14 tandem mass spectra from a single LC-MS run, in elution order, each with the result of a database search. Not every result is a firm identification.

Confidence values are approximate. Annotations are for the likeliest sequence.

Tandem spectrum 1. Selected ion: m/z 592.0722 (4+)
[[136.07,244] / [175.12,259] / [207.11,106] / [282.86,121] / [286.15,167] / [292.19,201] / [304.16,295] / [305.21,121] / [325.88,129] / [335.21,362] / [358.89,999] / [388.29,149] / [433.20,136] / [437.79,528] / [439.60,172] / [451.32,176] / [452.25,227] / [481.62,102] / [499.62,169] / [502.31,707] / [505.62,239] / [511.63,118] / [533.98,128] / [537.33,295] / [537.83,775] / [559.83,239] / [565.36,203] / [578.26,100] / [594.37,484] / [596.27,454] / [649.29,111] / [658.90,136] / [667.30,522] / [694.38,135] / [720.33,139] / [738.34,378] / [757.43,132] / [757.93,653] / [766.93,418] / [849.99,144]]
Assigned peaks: y(1) +R at 175.12, y(2) +E at 304.16, y(3) +E at 433.20, y(4) +Y at 596.27, y(5) +A at 667.30, y(6) +A at 738.34, b(2)^2 +[TMTpro]-K[TMTpro]H at 437.79, b(2)^3 at 292.19, b(3)^2 +E at 502.31, b(3)^3 at 335.21, b(4)^2 +A at 537.83, b(4)^3 at 358.89, b(5)^2 +I at 594.37, b(6)^2 +E at 658.90, b(6)^3 at 439.60, b(8)^2 +T[Dehydrated]D at 757.93, b(8)^3 at 505.62, b(10)^2 +IA at 849.99, y(2)-H2O at 286.15, y(4)-H2O at 578.26, y(5)-H2O at 649.29, y(6)-H2O at 720.33, immonium Y at 136.07, tag ion at 305.21
Assignment: [TMTpro]-K[TMTpro]HEAIET[Dehydrated]DIAAYEER (0.55) or [TMTpro]-K[TMTpro]HEAIETD[Dehydrated]IAAYEER (0.30)

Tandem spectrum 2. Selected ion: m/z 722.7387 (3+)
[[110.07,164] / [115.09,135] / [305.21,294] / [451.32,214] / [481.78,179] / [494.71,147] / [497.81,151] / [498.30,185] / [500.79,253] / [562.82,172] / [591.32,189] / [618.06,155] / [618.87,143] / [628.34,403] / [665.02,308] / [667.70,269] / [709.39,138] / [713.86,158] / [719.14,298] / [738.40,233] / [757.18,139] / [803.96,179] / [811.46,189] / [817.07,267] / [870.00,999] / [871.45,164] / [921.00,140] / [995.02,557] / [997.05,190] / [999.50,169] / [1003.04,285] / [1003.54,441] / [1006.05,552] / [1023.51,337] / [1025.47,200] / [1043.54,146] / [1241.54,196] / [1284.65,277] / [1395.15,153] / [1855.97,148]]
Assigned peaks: y(8) at 1043.54, b(3)^2 +[TMTpro]-K[TMTpro]QE at 497.81, b(5)^2 +EL at 618.87, b(8)^2 +Q[Deamidated]QL at 803.96, tag ion at 305.21
Assignment: [TMTpro]-K[TMTpro]QEELQ[Deamidated]QLEQQR (0.15) or [TMTpro]-K[TMTpro]QEELQQ[Deamidated]LEQQR (0.10)

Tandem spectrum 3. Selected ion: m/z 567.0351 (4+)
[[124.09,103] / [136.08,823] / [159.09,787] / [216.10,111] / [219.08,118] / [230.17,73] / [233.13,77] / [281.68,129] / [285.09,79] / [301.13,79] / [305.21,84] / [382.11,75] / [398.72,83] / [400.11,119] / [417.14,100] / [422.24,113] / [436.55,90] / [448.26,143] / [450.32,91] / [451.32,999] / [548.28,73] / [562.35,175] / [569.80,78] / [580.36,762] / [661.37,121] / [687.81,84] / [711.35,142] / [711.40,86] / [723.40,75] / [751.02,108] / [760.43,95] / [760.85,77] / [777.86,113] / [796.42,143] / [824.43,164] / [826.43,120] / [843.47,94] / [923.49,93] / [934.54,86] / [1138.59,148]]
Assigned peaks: y(1) +K[TMTpro] at 451.32, y(2) +E at 580.36, y(3) +M at 711.40, y(4) +D at 826.43, b(8) at 923.49, b(10) +TN at 1138.59, b(10)^2 at 569.80, b(13)^2 +WDD at 777.86, y(2)-H2O at 562.35, y(2)-H2O^2 at 281.68, b(12)-H2O^2 at 711.35, a(2) at 233.13, int(TN) at 216.10, int(NW) at 301.13, int(WDD) at 417.14, immonium Y at 136.08, immonium W at 159.09, tag ion at 305.21
Assignment: YPIEHGIITNWDDMEK[TMTpro] (0.90)
Molecular formula: C96[13C]7H154N22[15N]2O31S; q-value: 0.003

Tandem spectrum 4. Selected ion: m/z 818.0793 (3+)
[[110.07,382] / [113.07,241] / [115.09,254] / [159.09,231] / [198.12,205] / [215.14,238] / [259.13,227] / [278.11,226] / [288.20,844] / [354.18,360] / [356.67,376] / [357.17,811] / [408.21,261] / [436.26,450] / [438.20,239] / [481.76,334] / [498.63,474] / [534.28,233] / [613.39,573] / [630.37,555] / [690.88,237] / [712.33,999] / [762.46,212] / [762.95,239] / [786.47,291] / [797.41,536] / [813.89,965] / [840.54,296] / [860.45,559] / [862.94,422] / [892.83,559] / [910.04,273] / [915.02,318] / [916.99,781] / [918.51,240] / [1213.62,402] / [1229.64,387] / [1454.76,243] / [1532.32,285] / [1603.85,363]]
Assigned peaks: y(2) +IR at 288.20, y(7) at 860.45, y(10) +QLQ at 1229.64, y(12) +PQ at 1454.76, b(1) +[TMTpro]-M at 436.26, b(3) +EM[Oxidation] at 712.33, int(PQQ) at 354.18
Assignment: [TMTpro]-MEM[Oxidation]PSTPQQLQNLTEDIR as its M+1 isotope (0.65) or [TMTpro]-M[Oxidation]EMPSTPQQLQNLTEDIR as its M+1 isotope (0.15)

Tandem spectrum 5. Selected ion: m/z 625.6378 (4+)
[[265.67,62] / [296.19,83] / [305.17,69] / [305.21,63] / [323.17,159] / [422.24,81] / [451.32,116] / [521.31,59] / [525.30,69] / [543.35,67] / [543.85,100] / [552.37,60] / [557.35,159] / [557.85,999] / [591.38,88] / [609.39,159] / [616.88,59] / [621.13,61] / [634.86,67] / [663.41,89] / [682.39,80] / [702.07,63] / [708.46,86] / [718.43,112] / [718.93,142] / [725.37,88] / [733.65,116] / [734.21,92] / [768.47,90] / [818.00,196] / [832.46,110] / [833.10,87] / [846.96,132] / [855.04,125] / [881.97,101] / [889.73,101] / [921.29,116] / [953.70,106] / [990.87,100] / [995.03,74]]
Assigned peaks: y(1) +K[TMTpro] at 451.32, y(2) +T at 552.37, y(3) +G at 609.39, y(4) +V at 708.46, b(3) +[TMTpro]-FVM at 682.39, b(4)^2 +K[TMTpro] at 557.85, b(7)^2 +PPQ at 718.93, b(8)^2 +V at 768.47, b(9)^2 +V at 818.00, y(3)-H2O at 591.38, y(3)-H2O^2 at 296.19, precursor-NH3^4 at 621.13, int(PPQ) at 323.17, int(PPQV) at 422.24, int(PPQVV) at 521.31, int(VMK[TMTpro]) at 663.41, tag ion at 305.21
Assignment: [TMTpro]-FVMK[TMTpro]PPQVVRVGTK[TMTpro] as its M+1 isotope (0.70) or [TMTpro]-FVMK[TMTpro]PPQ[Deamidated]VVRVGTK[TMTpro] (0.20)

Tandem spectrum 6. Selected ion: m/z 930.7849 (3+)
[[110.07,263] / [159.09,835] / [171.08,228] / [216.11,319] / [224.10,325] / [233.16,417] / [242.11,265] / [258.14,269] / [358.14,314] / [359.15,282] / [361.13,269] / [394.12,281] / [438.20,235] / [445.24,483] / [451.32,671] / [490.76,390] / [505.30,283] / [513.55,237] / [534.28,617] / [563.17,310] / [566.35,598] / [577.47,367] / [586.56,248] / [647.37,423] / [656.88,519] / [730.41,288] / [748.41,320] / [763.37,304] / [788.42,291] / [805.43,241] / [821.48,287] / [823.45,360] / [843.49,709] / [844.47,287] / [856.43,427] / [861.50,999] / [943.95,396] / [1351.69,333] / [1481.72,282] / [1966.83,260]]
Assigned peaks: y(1) +K[TMTpro] at 451.32, y(2) +N[Deamidated] at 566.35, y(4) +EQ at 823.45, b(2) +[TMTpro]-DN at 534.28, b(3) +L at 647.37, b(4) +T at 748.41, b(5) +L at 861.50, b(10) at 1481.72, y(4)-H2O at 805.43, b(4)-H2O at 730.41, b(5)-H2O at 843.49, b(5)-NH3 at 844.47, int(QGDG) at 358.14, immonium W at 159.09
Assignment: [TMTpro]-DNLTLWTSDMQGDGEEQN[Deamidated]K[TMTpro] (0.90)
Molecular formula: C105[13C]14H186N26[15N]4O44S; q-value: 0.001

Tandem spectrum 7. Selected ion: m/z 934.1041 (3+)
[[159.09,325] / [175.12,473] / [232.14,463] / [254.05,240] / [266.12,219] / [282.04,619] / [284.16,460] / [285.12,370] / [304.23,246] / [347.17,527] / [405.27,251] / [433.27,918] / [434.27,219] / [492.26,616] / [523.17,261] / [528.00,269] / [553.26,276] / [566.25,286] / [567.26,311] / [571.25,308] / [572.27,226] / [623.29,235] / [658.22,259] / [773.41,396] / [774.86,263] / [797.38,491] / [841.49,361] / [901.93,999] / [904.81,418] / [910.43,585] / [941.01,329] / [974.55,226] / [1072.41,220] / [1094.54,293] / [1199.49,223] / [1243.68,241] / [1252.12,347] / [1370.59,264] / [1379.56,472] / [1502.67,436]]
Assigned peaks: y(1) +R at 175.12, y(2) +G at 232.14, y(3) +N[Deamidated] at 347.17, y(5) +PQ at 572.27, y(7) +PQ at 797.38, b(1) +[TMTpro]-Q at 433.27, b(11) at 1502.67, a(1) at 405.27, immonium W at 159.09
Assignment: [TMTpro]-QPPDSGPMC[Carbamidomethyl]DLLWSDPQPQN[Deamidated]GR (0.90)
Molecular formula: C113[13C]7H183N31[15N]2O40S2; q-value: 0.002

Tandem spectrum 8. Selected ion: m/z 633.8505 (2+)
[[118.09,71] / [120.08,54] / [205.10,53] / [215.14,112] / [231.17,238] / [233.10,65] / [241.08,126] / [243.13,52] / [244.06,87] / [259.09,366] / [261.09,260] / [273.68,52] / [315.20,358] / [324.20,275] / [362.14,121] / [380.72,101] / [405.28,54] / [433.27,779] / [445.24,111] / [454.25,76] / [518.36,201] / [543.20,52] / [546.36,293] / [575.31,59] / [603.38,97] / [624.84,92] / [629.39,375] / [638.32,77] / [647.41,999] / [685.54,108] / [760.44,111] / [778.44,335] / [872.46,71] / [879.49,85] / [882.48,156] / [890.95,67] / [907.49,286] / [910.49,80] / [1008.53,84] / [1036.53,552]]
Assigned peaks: y(1) +V at 118.09, y(2) +L at 231.17, b(1) +[TMTpro]-Q at 433.27, b(2) +I at 546.36, b(3) +T at 647.41, b(4) +M at 778.44, b(5) +E at 907.49, b(6) +E at 1036.53, b(3)-H2O at 629.39, b(4)-H2O at 760.44, a(1) at 405.28, a(2) at 518.36, a(5) at 879.49, a(6) at 1008.53, precursor-H2O^2 at 624.84, int(TM-CO) at 205.10, int(IT) at 215.14, int(TM) at 233.10, int(EE-H2O) at 241.08, int(EL) at 243.13, int(EE) at 259.09, int(ME) at 261.09, int(TME) at 362.14
Assignment: [TMTpro]-QITMEELV (0.99)
Molecular formula: C49[13C]7H96N10[15N]2O18S; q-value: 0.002; Specificity: one end was not made by the enzyme

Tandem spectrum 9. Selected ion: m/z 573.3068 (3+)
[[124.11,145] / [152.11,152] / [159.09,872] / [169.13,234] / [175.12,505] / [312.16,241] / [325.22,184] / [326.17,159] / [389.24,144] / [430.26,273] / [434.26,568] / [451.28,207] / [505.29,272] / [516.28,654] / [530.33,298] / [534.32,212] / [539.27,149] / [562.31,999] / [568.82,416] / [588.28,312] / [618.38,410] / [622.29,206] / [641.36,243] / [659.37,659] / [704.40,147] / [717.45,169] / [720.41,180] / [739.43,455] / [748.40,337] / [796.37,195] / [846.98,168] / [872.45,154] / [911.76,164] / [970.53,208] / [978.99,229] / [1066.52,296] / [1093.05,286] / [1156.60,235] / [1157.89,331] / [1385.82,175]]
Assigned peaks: y(1) +R at 175.12, y(4) +ELI at 530.33, y(5) +E at 659.37, y(8) +DT[Dehydrated]I at 970.53, y(9) +W at 1156.60, b(1) +[TMTpro]-E at 434.26, b(2) +Q at 562.31, b(3) +W at 748.40, y(5)-H2O at 641.36, a(2) at 534.32, a(3) at 720.41, int(T[Dehydrated]IE) at 326.17, immonium W at 159.09
Assignment: [TMTpro]-EQWDT[Dehydrated]IEELIR (0.55) or [TMTpro]-EQWD[Dehydrated]TIEELIR (0.30)

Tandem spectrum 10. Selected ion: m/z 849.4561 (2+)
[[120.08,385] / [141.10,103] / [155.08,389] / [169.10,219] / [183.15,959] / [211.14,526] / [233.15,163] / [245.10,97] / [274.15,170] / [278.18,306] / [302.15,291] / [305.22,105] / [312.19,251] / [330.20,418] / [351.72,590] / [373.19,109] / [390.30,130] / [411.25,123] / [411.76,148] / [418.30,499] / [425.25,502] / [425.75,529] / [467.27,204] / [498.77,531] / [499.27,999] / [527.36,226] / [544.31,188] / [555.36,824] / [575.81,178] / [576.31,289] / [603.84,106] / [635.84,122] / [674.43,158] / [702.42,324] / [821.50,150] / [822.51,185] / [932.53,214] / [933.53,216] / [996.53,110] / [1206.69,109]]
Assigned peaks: y(2) +LT at 233.15, y(3) +P at 330.20, b(1) +[TMTpro]-L at 418.30, b(2) +H at 555.36, b(3) +F at 702.42, b(5) +FM[Oxidation] at 996.53, b(7)^2 +PG at 575.81, y(3)-H2O at 312.19, b(5)-CH4SO at 932.53, a(1) at 390.30, a(2) at 527.36, a(3) at 674.43, int(PGF) at 302.15, int(PGFA) at 373.19, immonium F at 120.08, tag ion at 305.22, b(5)-CH4SO M+1 at 933.53
Assignment: [TMTpro]-LHFFM[Oxidation]PGFAPLT (0.98)
Molecular formula: C77[13C]7H121N15[15N]2O18S; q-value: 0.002; Specificity: one end was not made by the enzyme

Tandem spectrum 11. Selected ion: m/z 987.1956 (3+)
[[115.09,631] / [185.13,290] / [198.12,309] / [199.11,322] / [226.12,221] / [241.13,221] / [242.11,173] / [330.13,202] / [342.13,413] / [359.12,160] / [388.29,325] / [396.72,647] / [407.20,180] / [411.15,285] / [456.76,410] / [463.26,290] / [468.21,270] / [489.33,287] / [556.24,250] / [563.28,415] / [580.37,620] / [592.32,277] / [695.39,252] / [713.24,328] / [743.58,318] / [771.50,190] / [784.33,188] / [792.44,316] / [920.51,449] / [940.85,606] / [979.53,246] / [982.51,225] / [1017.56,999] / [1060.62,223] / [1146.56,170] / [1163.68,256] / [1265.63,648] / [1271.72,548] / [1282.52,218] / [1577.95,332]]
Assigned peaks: y(2) +EK[TMTpro] at 580.37, y(3) +D at 695.39, y(4) +P at 792.44, y(4)^2 at 396.72, y(5) +Q at 920.51, y(6) +P at 1017.56, int(DVD) at 330.13, int(DPE) at 342.13
Assignment: [TMTpro]-DLGVTRLLDPEDVDVPQPDEK[TMTpro] as its M+1 isotope (0.35)

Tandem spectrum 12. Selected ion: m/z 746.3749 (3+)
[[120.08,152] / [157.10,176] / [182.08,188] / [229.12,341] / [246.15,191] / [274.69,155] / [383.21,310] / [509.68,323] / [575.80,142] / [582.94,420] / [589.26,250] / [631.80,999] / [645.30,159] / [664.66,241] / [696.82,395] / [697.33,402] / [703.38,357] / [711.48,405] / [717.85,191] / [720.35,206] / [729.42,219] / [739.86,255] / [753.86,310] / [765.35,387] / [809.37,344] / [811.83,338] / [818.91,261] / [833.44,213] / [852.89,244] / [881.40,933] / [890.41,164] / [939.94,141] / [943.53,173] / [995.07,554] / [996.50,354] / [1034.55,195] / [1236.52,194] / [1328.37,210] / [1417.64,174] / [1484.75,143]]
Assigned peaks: y(2) +NL at 246.15, b(4) at 720.35, b(5) +L at 833.44, b(6) +Y at 996.50, b(8)^2 +HE at 631.80, b(9)^2 +M at 697.33, b(10)^2 +I at 753.86, b(13)^2 +ESG at 890.41, b(14)^2 +V at 939.94, y(2)-NH3 at 229.12, b(11)-H2O^2 at 809.37, b(12)-H2O^2 at 852.89, b(13)-H2O^2 at 881.40, int(GV) at 157.10
Assignment: [TMTpro]-EGNDLYHEMIESGVINL (0.99)
Molecular formula: C91[13C]7H154N22[15N]2O33S; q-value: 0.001; Specificity: one end was not made by the enzyme

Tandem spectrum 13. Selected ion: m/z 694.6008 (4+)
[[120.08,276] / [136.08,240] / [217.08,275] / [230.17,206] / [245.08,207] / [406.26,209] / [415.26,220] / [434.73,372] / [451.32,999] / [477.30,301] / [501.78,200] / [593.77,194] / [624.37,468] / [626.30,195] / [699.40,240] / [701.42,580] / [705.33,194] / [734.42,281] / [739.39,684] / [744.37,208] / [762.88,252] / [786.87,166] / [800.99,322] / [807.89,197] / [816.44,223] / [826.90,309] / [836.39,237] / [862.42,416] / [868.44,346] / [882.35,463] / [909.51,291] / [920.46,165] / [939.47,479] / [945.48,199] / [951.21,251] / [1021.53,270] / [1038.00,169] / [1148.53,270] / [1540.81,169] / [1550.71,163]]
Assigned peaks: y(1) +K[TMTpro] at 451.32, y(3) +SY at 701.42, y(4) +D at 816.44, y(11)^2 at 826.90, y(12)^2 +A at 862.42, b(1) +[TMTpro]-T at 406.26, b(2) +A at 477.30, b(3) +F at 624.37, b(4) +D at 739.39, b(5) +E at 868.44, b(6) +A at 939.47, y(14)-H2O^2 at 945.48, int(DT) at 217.08, int(DE) at 245.08, immonium F at 120.08, immonium Y at 136.08
Assignment: [TMTpro]-TAFDEAIAELDTLNEDSYK[TMTpro] plus a sodium ion in place of a proton (+21.982 Da), site not determined (0.90)

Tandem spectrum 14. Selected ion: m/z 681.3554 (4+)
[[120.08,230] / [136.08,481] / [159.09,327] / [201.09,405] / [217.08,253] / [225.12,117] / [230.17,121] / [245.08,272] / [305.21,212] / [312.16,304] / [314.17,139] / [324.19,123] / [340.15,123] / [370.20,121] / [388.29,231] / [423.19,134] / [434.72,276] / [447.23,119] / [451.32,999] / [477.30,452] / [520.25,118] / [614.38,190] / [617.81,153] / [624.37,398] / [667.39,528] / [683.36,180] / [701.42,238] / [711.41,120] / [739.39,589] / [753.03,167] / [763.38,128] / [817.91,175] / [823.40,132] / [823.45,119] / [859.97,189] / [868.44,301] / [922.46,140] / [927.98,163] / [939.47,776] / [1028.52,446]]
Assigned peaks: y(1) +K[TMTpro] at 451.32, y(2) +Y at 614.38, y(3) +S at 701.42, y(6) +S[Dehydrated]EE at 1028.52, y(14)^2 at 927.98, b(2) +[TMTpro]-TA at 477.30, b(3) +F at 624.37, b(4) +D at 739.39, b(5) +E at 868.44, b(6) +A at 939.47, int(EA) at 201.09, int(DT) at 217.08, int(DE) at 245.08, int(LS[Dehydrated]E) at 312.16, int(EAI) at 314.17, immonium F at 120.08, immonium Y at 136.08, tag ion at 305.21
Assignment: [TMTpro]-TAFDEAIAELDTLS[Dehydrated]EESYK[TMTpro] (0.35) or [TMTpro]-TAFDEAIAELDTLSE[Dehydrated]ESYK[TMTpro] (0.25) or [TMTpro]-TAFDEAIAELDTLSEE[Dehydrated]SYK[TMTpro] (0.25)

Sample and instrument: This sample is of Homo sapiens origin. Experimental condition: run type: fraction series; material: spinal cord tissue; extract: high-pH reversed-phase peptide fraction; fraction: 57. enzyme=trypsin. These are HCD spectra acquired on Orbitrap Astral.